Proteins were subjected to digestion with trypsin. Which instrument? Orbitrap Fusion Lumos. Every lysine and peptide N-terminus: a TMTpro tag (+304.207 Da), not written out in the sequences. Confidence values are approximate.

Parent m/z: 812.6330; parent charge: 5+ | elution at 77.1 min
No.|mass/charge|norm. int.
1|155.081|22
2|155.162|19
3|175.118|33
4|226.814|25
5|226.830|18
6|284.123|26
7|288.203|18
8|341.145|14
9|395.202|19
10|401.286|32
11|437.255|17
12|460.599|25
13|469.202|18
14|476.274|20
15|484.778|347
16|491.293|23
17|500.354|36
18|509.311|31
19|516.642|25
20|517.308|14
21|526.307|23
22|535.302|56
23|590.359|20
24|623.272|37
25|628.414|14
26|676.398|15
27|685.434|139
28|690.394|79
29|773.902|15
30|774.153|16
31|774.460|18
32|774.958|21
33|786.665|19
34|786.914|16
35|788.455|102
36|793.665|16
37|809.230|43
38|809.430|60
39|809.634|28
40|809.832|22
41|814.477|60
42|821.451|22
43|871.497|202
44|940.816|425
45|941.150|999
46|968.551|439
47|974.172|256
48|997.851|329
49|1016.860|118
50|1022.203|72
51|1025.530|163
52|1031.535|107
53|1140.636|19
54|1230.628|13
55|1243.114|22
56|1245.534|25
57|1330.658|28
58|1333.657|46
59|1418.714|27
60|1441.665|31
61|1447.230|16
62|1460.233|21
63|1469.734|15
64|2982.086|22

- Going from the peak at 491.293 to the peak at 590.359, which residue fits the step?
  The match is valine (V): gap 99.066, residue mass 99.068.

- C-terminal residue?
  That is arginine (R).

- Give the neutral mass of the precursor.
  The neutral mass is 4058.129 Da, from (m/z − 1.00728) × 5.

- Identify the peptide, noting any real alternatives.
  WVLASRPHGAPVPENFRLEEDDVATPGEGQVLLR
Match confidence: 99%

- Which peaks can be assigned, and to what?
  y1 +R	175.118
y2 +L	288.203
y3 +L	401.286
y4 +V	500.354
y5 +Q	628.414
y6 +G	685.434
y7 +E	814.477
y8 +G	871.497
y9 +P	968.551
y9(2+)	484.778
y10(2+) +T	535.302
y11 +A	1140.636
b1 +W	491.293
b2 +V	590.359
b6(2+)	509.311
b10(2+)	690.394
b10(3+)	460.599
b12(2+) +PV	788.455
b22(3+)	940.816
prec-NH3(5+)	809.230
PG internal	155.081
PGE internal	284.123
PEN internal	341.145
PGEGQ internal	469.202
prec-NH3(5+) iso1	809.430
prec-NH3(5+) iso2	809.634
prec-NH3(5+) iso3	809.832
b22(3+) iso1	941.150

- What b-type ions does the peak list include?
  b1, b2, b6, b10, b12 and b22.